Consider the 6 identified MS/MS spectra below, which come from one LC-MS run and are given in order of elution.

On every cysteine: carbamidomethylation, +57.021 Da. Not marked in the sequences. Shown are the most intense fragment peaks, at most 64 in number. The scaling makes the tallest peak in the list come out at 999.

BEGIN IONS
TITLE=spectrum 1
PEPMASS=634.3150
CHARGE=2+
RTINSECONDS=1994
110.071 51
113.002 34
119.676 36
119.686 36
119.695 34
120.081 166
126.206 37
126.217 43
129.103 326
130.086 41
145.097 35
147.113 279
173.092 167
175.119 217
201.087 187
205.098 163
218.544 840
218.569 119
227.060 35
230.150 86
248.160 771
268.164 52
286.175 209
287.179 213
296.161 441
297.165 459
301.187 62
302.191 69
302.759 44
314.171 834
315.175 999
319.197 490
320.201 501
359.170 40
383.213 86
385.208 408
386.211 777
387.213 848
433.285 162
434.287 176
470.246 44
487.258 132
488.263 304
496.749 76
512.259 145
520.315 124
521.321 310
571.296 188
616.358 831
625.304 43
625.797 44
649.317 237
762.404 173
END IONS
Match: FGATEIHEAHR [very likely]
Peak labels:
m/z 175.119: y1
m/z 383.213: y3
m/z 512.259: y4
m/z 649.317: y5
m/z 762.404: y6
m/z 496.749: y8^2
m/z 205.098: b2
m/z 359.170: b4-18
m/z 625.304: prec-18^2
m/z 625.797: prec-17^2
m/z 110.071: immonium H
m/z 120.081: immonium F

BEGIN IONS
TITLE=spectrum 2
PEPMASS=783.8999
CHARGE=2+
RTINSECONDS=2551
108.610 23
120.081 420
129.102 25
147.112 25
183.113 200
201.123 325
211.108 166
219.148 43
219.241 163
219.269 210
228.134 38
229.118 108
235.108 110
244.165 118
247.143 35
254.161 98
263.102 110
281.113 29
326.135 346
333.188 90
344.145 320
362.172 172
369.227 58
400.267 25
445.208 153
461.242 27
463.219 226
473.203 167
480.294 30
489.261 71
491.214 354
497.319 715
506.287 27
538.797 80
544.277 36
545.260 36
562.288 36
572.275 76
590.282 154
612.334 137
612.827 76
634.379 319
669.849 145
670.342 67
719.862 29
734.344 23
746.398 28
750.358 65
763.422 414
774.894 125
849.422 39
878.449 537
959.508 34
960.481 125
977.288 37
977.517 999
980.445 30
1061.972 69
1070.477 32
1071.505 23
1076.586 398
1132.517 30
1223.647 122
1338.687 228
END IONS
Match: EVDFVVDEHPRPK [near certain]
Peak labels:
m/z 147.112: y1
m/z 244.165: y2
m/z 400.267: y3
m/z 497.319: y4
m/z 634.379: y5
m/z 763.422: y6
m/z 878.449: y7
m/z 977.517: y8
m/z 489.261: y8^2
m/z 1076.586: y9
m/z 538.797: y9^2
m/z 1223.647: y10
m/z 612.334: y10^2
m/z 1338.687: y11
m/z 669.849: y11^2
m/z 229.118: b2
m/z 344.145: b3
m/z 491.214: b4
m/z 590.282: b5
m/z 1070.477: b9
m/z 129.102: y1-18
m/z 480.294: y4-17
m/z 746.398: y6-17
m/z 959.508: y8-18
m/z 960.481: y8-17
m/z 211.108: b2-18
m/z 326.135: b3-18
m/z 473.203: b4-18
m/z 572.275: b5-18
m/z 201.123: a2
m/z 463.219: a4
m/z 562.288: a5
m/z 774.894: prec-18^2
m/z 219.148: int(FV-28)
m/z 235.108: int(DF-28)
m/z 247.143: int(FV)
m/z 254.161: int(PR)
m/z 263.102: int(DF)
m/z 362.172: int(VDF)
m/z 461.242: int(VDFV)
m/z 120.081: immonium F

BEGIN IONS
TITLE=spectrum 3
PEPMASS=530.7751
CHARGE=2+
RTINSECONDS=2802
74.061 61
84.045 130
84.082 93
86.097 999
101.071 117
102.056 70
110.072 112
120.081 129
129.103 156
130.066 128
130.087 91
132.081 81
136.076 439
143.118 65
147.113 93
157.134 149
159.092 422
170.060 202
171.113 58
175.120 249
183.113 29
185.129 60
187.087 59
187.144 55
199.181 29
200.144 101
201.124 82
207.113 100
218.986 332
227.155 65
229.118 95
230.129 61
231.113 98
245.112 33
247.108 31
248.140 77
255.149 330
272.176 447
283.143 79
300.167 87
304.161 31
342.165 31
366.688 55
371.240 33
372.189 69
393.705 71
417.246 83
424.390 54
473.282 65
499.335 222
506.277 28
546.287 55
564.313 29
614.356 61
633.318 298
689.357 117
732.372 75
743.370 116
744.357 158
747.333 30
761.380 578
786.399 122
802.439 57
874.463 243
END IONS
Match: WLQSEIER [near certain]
Peak labels:
m/z 175.120: y1
m/z 304.161: y2
m/z 417.246: y3
m/z 546.287: y4
m/z 633.318: y5
m/z 761.380: y6
m/z 874.463: y7
m/z 300.167: b2
m/z 743.370: y6-18
m/z 744.357: y6-17
m/z 372.189: y6-18^2
m/z 272.176: a2
m/z 84.045: immonium E-18
m/z 86.097: immonium L/I
m/z 101.071: immonium Q
m/z 102.056: immonium E
m/z 159.092: immonium W

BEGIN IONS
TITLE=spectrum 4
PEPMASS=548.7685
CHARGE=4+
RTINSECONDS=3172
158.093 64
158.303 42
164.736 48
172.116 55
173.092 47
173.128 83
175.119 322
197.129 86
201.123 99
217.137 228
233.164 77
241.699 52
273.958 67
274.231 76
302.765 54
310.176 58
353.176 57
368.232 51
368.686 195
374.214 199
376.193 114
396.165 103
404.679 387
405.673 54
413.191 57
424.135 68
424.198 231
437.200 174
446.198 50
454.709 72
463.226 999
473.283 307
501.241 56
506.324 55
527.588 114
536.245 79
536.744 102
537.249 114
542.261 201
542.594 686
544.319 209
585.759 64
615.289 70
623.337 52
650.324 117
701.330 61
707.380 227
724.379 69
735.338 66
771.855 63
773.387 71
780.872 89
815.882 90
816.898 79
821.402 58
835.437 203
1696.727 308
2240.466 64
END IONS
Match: GDIHNLPEMSHITNAVSGSGR [very likely]
Peak labels:
m/z 175.119: y1
m/z 376.193: y4
m/z 463.226: y5
m/z 771.855: y15^2
m/z 537.249: b5
m/z 650.324: b6
m/z 815.882: b15^2
m/z 158.093: y1-17
m/z 446.198: y5-17

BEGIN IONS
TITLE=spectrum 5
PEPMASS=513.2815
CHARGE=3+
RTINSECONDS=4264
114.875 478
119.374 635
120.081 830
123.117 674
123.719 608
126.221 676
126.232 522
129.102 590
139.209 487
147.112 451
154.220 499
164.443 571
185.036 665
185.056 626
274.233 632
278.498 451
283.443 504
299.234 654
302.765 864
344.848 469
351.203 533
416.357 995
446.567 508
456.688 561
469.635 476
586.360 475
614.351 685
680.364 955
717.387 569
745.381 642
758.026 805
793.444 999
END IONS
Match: KTDVVAMLDTLGFK [very likely]
Peak labels:
m/z 147.112: y1
m/z 351.203: y3
m/z 680.364: y6
m/z 793.444: y7
m/z 614.351: b6
m/z 129.102: y1-18
m/z 120.081: immonium F

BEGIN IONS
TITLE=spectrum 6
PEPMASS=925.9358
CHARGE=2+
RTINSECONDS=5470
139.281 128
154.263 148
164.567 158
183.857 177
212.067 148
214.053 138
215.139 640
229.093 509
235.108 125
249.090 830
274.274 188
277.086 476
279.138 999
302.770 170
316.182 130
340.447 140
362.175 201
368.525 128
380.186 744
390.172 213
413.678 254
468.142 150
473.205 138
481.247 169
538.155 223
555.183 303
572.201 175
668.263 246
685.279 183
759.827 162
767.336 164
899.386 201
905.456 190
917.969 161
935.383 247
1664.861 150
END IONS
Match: NNNNDIVNAIM[Oxidation]ELTM[Oxidation]L [very likely]
Peak labels:
m/z 279.138: y2
m/z 380.186: y3
m/z 229.093: b2
m/z 572.201: b5
m/z 685.279: b6
m/z 215.139: y2-64
m/z 362.175: y3-18
m/z 212.067: b2-17
m/z 555.183: b5-17
m/z 668.263: b6-17
m/z 767.336: b7-17
m/z 390.172: int(IM[Oxidation]E)

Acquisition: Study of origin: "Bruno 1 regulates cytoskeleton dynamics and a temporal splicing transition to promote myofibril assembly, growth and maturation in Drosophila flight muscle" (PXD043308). This sample is of Drosophila melanogaster origin. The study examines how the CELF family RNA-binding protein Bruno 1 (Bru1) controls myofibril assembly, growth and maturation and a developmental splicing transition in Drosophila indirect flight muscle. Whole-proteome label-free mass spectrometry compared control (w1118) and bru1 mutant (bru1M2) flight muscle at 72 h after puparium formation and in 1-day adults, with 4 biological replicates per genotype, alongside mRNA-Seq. Experimental condition: material: flight muscle. The proteins had been digested by trypsin. Measured on Q Exactive HF (HCD).